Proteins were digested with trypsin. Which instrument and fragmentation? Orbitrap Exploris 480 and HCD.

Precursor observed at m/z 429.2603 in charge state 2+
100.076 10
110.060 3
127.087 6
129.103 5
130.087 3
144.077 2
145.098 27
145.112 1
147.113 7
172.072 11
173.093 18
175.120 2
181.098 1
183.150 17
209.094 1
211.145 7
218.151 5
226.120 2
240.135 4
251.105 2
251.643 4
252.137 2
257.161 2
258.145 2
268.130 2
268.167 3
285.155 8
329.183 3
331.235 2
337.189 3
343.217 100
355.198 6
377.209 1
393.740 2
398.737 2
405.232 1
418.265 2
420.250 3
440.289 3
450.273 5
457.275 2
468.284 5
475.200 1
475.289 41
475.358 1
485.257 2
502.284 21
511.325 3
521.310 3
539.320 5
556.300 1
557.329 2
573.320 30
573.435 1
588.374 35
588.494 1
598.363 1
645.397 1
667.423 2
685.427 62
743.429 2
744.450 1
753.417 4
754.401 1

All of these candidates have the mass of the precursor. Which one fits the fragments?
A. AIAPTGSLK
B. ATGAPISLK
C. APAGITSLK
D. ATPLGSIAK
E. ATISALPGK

Answer: D (ATPLGSIAK).

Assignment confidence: 0.99
Fragment assignments:
343.217 → y7(2+)
685.427 → y7
475.289 → y5
588.374 → y6
145.098 → a2
173.093 → b2
183.150 → internal PL-CO
147.113 → y1
211.145 → internal PL
355.198 → internal PLGS
218.151 → y2
539.320 → internal PLGSIA
468.284 → internal PLGSI
129.103 → y1-H2O
240.135 → internal LGS-H2O
420.250 → prec-H2O(2+)
130.087 → y1-NH3
268.167 → internal PLG
329.183 → internal GSIA
418.265 → y4
258.145 → internal LGS
667.423 → y7-H2O
393.740 → y8(2+)
252.137 → b3-H2O
331.235 → y3
457.275 → y5-H2O
Likely also present: NGIAPMVR, charge 2, m/z 429.24; its peaks: b2 172.072, y1 175.120, b3 285.155, y3 405.232, y4 502.284, y5 573.320, y7 743.429